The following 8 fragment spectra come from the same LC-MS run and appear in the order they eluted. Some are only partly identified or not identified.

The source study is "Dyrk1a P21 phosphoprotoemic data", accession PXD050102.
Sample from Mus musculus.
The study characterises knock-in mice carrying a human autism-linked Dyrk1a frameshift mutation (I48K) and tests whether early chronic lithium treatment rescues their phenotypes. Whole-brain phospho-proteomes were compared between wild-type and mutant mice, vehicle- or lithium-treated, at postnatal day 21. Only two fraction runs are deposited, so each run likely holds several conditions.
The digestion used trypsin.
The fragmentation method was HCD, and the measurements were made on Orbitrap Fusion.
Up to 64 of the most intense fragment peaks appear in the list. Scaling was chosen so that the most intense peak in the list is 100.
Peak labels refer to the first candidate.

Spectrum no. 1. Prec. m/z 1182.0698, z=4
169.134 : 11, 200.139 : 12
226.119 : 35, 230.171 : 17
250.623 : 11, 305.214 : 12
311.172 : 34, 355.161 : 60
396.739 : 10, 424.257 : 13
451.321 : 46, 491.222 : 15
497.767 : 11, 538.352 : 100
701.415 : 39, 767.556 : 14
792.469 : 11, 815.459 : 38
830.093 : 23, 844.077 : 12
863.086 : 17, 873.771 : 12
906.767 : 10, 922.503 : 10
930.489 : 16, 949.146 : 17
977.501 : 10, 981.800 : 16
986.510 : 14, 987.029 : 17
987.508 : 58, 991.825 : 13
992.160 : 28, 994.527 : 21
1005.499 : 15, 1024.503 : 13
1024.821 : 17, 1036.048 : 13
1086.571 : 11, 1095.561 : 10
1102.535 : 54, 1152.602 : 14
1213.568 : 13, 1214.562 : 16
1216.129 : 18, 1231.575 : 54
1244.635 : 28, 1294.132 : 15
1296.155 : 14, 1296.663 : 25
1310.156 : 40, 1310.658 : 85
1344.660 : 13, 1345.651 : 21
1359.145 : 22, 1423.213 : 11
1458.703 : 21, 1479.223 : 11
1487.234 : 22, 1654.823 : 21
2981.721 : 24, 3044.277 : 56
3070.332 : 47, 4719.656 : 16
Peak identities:
| m/z | ion |
|---|---|
| 538.35 | y2 |
| 1310.66 | b18-H3PO4++ isotope |
| 355.16 | int. PQE |
| 987.51 | y6 |
| 1231.58 | y8 |
| 1102.54 | y7 |
| 451.32 | y1 |
| 1310.16 | b18-H3PO4++ |
| 701.42 | y3 |
| 815.46 | y4 |
| 226.12 | int. PQ |
| 311.17 | int. PVN |
| 1244.64 | b17-H3PO4++ |
| 1487.23 | b21-H3PO4++ |
| 1359.15 | b18++ |
| 1458.70 | y10 |
| 994.53 | b6-H3PO4 |
| 1654.82 | y12 |
| 1216.13 | b16-H3PO4++ |
| 1214.56 | y8-H2O isotope |
| 930.49 | y5 |
| 1152.60 | b8-H3PO4 |
| 986.51 | b12-H3PO4++ |
| 1036.05 | b13-H3PO4++ |
| 1344.66 | y9 |
| 424.26 | int. PVNI |
| 1213.57 | y8-H2O |
| 305.21 | intact tag |
| 497.77 | b6-H3PO4++ |
| 1086.57 | b14-H3PO4++ |
| 792.47 | b4-H3PO4 |
| 396.74 | b4-H3PO4++ |
Plausible peptides: {"(+304.21)-RYVS(+79.97)SDGTEK(+304.21)EEVTMQGMPQEPVNIEDGDNYSK(+304.21)": "95%"}
Intensity explained: 63%; Cleavages seen: 12 of 32

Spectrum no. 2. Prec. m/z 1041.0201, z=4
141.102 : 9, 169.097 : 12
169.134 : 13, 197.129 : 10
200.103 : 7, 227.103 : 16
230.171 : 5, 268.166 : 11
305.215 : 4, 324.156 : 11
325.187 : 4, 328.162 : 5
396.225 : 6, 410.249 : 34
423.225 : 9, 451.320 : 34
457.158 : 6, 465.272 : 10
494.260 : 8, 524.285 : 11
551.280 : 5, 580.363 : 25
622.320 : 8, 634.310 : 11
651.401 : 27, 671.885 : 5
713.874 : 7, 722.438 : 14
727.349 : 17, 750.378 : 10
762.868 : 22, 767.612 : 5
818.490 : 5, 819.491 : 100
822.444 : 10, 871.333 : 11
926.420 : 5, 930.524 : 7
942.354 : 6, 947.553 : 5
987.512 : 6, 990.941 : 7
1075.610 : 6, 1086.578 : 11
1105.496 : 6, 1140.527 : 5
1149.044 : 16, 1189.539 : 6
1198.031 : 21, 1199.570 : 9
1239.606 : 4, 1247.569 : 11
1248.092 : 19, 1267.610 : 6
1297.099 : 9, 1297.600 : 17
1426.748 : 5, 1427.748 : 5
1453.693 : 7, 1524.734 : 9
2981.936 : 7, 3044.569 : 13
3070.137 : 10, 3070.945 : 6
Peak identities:
| m/z | ion |
|---|---|
| 819.49 | y5 |
| 410.25 | y5++ |
| 451.32 | y1 |
| 651.40 | y3 |
| 580.36 | y2 |
| 762.87 | b11++ |
| 1198.03 | b19++ |
| 1297.60 | b21++ isotope |
| 727.35 | b10++ |
| 227.10 | int. PE |
| 1149.04 | b19-H3PO4++ |
| 722.44 | y4 |
| 169.13 | int. VP-CO |
| 169.10 | int. AP |
| 634.31 | b9++ |
| 324.16 | int. PEP |
| 524.29 | int. PVAGAQ |
| 1247.57 | b20++ |
| 268.17 | int. PVA |
| 197.13 | int. VP |
| 465.27 | y6-H2O++ |
| 1297.10 | b21++ |
| 1524.73 | b11 |
| 423.23 | int. VPEP |
| 141.10 | int. AP-CO |
| 494.26 | int. PEPVA |
| 200.10 | int. AQ |
| 713.87 | b11-H3PO4++ |
| 990.94 | b15++ |
| 930.52 | y6-NH3 |
| 1453.69 | b10 |
| 1075.61 | y8 |
| 396.23 | int. PVAGA |
| 1267.61 | b9 |
| 457.16 | int. PDDE |
| 551.28 | int. PEPVAG |
| 1427.75 | b11-H3PO4 isotope |
| 947.55 | y6 |
| 1140.53 | b18++ |
| 926.42 | b14++ |
| 1426.75 | b11-H3PO4 |
| 671.89 | y11++ |
| 328.16 | int. AGAQ |
| 325.19 | int. PVAG |
| 305.22 | intact tag |
Plausible peptides: {"(+304.21)-RHSSSGS(+79.97)LAWAPDDEVEADVVPEPVAGAQPAAEK(+304.21)": "45%", "(+304.21)-RHSSS(+79.97)GSLAWAPDDEVEADVVPEPVAGAQPAAEK(+304.21)": "25%", "(+304.21)-RHSS(+79.97)SGSLAWAPDDEVEADVVPEPVAGAQPAAEK(+304.21)": "15%", "(+304.21)-RHS(+79.97)SSGSLAWAPDDEVEADVVPEPVAGAQPAAEK(+304.21)": "10%"}

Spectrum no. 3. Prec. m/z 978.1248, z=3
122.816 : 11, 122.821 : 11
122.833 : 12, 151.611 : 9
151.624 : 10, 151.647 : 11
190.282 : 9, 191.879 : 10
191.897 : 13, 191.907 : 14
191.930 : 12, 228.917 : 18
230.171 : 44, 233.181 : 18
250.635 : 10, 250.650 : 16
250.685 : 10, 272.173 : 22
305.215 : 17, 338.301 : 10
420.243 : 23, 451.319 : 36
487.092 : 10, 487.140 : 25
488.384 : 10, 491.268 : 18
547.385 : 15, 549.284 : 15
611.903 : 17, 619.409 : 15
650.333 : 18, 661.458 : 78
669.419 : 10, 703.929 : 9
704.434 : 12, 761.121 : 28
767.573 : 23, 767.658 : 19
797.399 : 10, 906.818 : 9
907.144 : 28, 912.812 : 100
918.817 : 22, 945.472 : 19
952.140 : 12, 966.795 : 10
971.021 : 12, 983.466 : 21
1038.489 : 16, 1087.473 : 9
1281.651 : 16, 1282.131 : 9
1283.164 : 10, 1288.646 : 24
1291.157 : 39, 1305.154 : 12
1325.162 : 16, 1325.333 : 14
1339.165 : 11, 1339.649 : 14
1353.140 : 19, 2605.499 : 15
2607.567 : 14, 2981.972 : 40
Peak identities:
| m/z | ion |
|---|---|
| 661.46 | y3 |
| 451.32 | y1 |
| 420.24 | b1 |
| 983.47 | b6 |
| 945.47 | precursor-H3PO4+++ |
| 650.33 | b3 |
| 611.90 | y5++ |
| 305.22 | intact tag |
| 549.28 | b2 |
| 547.39 | y4++ |
| 704.43 | y7-H3PO4++ isotope |
| 669.42 | y6++ |
| 797.40 | b4 |
| 1087.47 | b13-H3PO4++ |
| 703.93 | y7-H3PO4++ |
Plausible peptides: {"(+304.21)-DETFGEYS(+79.97)DS(+79.97)DEK(+304.21)PLK(+304.21)": "65%", "(+304.21)-DETFGEY(+79.97)SDS(+79.97)DEK(+304.21)PLK(+304.21)": "35%"}

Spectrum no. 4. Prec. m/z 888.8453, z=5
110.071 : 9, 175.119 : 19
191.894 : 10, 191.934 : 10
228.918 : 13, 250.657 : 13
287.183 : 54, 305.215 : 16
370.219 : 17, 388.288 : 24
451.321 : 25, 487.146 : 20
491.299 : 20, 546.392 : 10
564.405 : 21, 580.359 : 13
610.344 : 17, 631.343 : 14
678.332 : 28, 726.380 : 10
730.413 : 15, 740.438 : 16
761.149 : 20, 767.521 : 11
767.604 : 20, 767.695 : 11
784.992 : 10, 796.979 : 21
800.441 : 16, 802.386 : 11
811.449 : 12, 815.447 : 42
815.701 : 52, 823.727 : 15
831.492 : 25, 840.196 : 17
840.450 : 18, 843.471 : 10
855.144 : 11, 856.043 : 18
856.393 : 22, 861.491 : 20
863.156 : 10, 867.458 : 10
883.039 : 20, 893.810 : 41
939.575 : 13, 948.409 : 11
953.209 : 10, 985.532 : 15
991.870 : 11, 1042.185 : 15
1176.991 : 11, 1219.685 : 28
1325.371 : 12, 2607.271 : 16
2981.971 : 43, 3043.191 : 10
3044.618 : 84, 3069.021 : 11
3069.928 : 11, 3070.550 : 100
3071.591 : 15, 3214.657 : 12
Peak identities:
| m/z | ion |
|---|---|
| 1219.69 | y11 |
| 883.04 | y13++ |
| 175.12 | y1 |
| 610.34 | y11++ |
| 305.22 | intact tag |
| 730.41 | y6 |
| 631.34 | y5 |
| 939.58 | y14++ |
| 867.46 | y7 |
| 110.07 | immonium H |
Plausible peptides: {"(+304.21)-GS(+79.97)Y(+79.97)M(+15.99)EVEDNRSQVETEDLILK(+304.21)PGVVHVIDIDR": "25%", "(+304.21)-GSY(+79.97)M(+15.99)EVEDNRSQVET(+79.97)EDLILK(+304.21)PGVVHVIDIDR": "15%", "(+304.21)-GS(+79.97)YM(+15.99)EVEDNRSQVET(+79.97)EDLILK(+304.21)PGVVHVIDIDR": "10%"}

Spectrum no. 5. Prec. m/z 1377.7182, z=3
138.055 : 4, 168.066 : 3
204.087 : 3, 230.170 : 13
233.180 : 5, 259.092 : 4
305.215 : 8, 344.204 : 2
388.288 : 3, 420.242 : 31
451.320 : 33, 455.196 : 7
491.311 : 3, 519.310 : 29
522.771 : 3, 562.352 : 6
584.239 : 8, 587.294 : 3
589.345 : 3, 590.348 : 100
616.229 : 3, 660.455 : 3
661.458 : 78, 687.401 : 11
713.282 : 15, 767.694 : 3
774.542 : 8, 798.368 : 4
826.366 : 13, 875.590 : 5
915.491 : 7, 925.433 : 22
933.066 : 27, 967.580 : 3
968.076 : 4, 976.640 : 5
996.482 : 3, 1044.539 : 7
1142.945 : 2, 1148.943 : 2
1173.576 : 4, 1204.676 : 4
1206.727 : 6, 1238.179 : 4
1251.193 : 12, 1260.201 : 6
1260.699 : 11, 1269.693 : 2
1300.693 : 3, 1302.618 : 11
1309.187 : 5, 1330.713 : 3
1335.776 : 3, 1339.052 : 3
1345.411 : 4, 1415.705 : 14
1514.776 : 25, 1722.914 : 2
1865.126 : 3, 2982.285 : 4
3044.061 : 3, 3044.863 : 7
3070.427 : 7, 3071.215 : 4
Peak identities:
| m/z | ion |
|---|---|
| 590.35 | b3 |
| 661.46 | y3 |
| 451.32 | y1 |
| 420.24 | b1 |
| 519.31 | b2 |
| 933.07 | y11++ |
| 1514.78 | b11 |
| 713.28 | int. PPMEEE |
| 1415.71 | b10 |
| 1302.62 | b9 |
| 687.40 | b4 |
| 1260.70 | y18-H3PO4++ isotope |
| 774.54 | y4 |
| 584.24 | int. PPMEE |
| 305.22 | intact tag |
| 915.49 | b6 |
| 1044.54 | b7 |
| 455.20 | int. PPME |
| 1206.73 | y8 |
| 562.35 | a3 |
| 1260.20 | y18-H3PO4++ |
| 1309.19 | y18++ |
| 976.64 | y6 |
| 875.59 | y5 |
| 968.08 | y12-H3PO4++ isotope |
| 1173.58 | b8 |
| 259.09 | int. EE |
| 491.31 | a2 |
| 1335.78 | y9 |
| 967.58 | y12-H3PO4++ |
| 1865.13 | y11 |
| 616.23 | int. PMEEE |
Plausible peptides: {"(+304.21)-DVAPPMEEEIVPGNDTTS(+79.97)PK(+304.21)ETETTLPIK(+304.21)": "98%"}
Intensity explained: 76%; Cleavages seen: 18 of 28

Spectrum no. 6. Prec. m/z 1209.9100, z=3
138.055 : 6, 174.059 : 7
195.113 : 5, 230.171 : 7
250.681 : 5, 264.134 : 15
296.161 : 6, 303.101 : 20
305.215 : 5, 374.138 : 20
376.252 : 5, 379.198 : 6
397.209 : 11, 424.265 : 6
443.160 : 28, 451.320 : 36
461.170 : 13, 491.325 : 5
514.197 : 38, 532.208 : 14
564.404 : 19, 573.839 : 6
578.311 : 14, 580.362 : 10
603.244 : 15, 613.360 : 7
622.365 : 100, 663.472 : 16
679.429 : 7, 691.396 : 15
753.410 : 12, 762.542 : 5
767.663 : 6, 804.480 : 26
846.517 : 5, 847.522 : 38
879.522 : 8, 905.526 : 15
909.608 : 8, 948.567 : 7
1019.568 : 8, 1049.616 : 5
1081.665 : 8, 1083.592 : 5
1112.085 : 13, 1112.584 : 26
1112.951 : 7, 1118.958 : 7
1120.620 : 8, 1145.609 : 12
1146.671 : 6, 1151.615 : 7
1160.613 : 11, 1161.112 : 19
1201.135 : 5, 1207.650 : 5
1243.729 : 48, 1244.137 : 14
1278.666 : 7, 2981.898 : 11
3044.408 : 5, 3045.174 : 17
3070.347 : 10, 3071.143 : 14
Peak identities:
| m/z | ion |
|---|---|
| 514.20 | b5-H2O |
| 451.32 | y1 |
| 443.16 | b4-H2O |
| 1112.58 | y17++ isotope |
| 303.10 | b2 |
| 374.14 | b3 |
| 564.40 | y2 |
| 1161.11 | y18++ isotope |
| 663.47 | y3 |
| 603.24 | b6 |
| 532.21 | b5 |
| 461.17 | b4 |
| 1112.09 | y17++ |
| 1160.61 | y18++ |
| 909.61 | y5 |
| 1081.67 | y7 |
| 174.06 | b1 |
| 762.54 | y4 |
| 305.22 | intact tag |
Plausible peptides: {"(+42.01)-MEASAAEQPSS(+79.97)PPPPLGDHC(+57.02)IHDGDFVVLK(+304.21)": "65%", "(+42.01)-MEASAAEQPS(+79.97)SPPPPLGDHC(+57.02)IHDGDFVVLK(+304.21)": "20%"}

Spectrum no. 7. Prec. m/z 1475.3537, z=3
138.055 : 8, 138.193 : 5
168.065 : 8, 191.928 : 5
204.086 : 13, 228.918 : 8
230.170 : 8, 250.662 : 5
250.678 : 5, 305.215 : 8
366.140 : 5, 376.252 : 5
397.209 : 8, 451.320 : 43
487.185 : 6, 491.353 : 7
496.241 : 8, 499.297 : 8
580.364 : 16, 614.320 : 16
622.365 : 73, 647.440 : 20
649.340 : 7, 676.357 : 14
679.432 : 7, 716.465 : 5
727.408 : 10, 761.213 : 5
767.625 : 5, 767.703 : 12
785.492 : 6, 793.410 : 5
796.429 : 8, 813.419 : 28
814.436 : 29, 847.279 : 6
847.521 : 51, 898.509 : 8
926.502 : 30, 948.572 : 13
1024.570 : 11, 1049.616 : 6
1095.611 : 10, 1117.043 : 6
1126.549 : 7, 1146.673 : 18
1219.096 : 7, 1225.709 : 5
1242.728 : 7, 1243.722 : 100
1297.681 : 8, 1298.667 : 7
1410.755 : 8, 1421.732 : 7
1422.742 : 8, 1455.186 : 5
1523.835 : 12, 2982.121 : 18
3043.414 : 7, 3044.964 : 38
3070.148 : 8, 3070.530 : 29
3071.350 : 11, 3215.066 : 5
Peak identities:
| m/z | ion |
|---|---|
| 451.32 | y1 |
| 926.50 | b6 |
| 814.44 | y4 |
| 813.42 | b5 |
| 647.44 | y3 |
| 676.36 | b4 |
| 796.43 | y4-H2O |
| 496.24 | int. PPVSD |
| 1422.74 | b11 isotope |
| 305.22 | intact tag |
| 898.51 | a6 |
| 1421.73 | b11 |
| 1117.04 | b18-H2O++ |
| 376.25 | b1 |
| 716.47 | y4-H3PO4 |
Plausible peptides: {"(+304.21)-AQGDHLPPVSDPFDNNNQIAYVDQSDSVDS(+79.97)S(+79.97)PVK(+304.21)": "40%", "(+304.21)-AQGDHLPPVSDPFDNNNQIAYVDQSDS(+79.97)VDSS(+79.97)PVK(+304.21)": "10%", "(+304.21)-AQGDHLPPVSDPFDNNNQIAYVDQS(+79.97)DSVDSS(+79.97)PVK(+304.21)": "5%"}

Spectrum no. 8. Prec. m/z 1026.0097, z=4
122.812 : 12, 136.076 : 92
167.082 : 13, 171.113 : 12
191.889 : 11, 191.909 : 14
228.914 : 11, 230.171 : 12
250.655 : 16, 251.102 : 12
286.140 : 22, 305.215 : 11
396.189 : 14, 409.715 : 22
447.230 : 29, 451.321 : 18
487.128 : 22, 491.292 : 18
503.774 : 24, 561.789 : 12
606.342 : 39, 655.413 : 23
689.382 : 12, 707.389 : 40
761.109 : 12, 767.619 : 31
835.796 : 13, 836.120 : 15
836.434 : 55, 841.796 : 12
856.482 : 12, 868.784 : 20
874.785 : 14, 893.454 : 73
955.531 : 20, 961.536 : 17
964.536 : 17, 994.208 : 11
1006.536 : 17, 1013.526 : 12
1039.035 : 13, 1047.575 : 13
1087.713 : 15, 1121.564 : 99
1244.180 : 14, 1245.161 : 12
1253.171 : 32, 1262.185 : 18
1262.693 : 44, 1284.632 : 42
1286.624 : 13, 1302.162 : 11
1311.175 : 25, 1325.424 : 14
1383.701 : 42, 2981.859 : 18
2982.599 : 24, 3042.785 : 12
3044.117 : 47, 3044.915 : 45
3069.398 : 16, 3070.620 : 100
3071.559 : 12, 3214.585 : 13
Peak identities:
| m/z | ion |
|---|---|
| 136.08 | immonium Y |
| 707.39 | b4 |
| 606.34 | b3 |
| 1311.18 | y19-H3PO4++ |
| 655.41 | y3 |
| 451.32 | y1 |
| 964.54 | y12-H3PO4++ |
| 1087.71 | y4 |
| 1013.53 | y12++ |
| 689.38 | b4-H2O |
| 305.22 | intact tag |
Plausible peptides: {"(+304.21)-TEATQGLDYVPSAGTIS(+79.97)PTS(+79.97)SLEEDK(+304.21)GFK(+304.21)": "30%", "(+304.21)-TEATQGLDYVPSAGTIS(+79.97)PTSS(+79.97)LEEDK(+304.21)GFK(+304.21)": "20%", "(+304.21)-TEATQGLDYVPSAGTIS(+79.97)PT(+79.97)SSLEEDK(+304.21)GFK(+304.21)": "15%", "(+304.21)-TEATQGLDYVPS(+79.97)AGTISPTS(+79.97)SLEEDK(+304.21)GFK(+304.21)": "5%"}